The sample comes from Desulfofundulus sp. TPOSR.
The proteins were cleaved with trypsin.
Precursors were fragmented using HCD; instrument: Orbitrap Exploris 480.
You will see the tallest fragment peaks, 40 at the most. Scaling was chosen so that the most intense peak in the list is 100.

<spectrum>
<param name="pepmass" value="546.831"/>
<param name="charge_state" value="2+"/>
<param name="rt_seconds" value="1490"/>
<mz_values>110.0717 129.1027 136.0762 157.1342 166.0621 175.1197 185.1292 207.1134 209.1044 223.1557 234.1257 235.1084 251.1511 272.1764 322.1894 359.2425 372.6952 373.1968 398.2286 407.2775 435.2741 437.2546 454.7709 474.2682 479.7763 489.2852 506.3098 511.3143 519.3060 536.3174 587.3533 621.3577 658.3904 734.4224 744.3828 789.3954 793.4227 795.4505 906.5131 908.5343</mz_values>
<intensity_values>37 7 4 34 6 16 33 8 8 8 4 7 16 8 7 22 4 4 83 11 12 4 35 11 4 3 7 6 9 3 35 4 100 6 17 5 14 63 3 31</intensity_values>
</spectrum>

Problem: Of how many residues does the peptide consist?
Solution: The peptide has 10 residues.

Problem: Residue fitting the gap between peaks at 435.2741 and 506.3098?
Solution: Here the gap is 71.0357, a match for alanine (A) with its residue mass of 71.0371.

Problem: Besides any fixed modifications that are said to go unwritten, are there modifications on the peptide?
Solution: Nope.

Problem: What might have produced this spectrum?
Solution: ALLHALDLAR
Assignment confidence: very strong
Not ruled out: n/a

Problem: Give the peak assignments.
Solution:
m/z 658.3904: y6
m/z 398.2286: y7^2+
m/z 795.4505: y7
m/z 110.0717: imm. H
m/z 587.3533: y5
m/z 454.7709: y8^2+
m/z 157.1342: a2
m/z 185.1292: b2
m/z 908.5343: y8
m/z 359.2425: y3
m/z 251.1511: LH internal
m/z 175.1197: y1
m/z 435.2741: b4
m/z 407.2775: a4
m/z 474.2682: y4
m/z 223.1557: LH-CO internal
m/z 209.1044: HA internal
m/z 506.3098: b5
m/z 322.1894: LHA internal
m/z 511.3143: y9^2+
m/z 734.4224: b7

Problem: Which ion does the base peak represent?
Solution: The ion y6 accounts for m/z 658.3904: the last 6 residues (ALDLAR), charge 1+.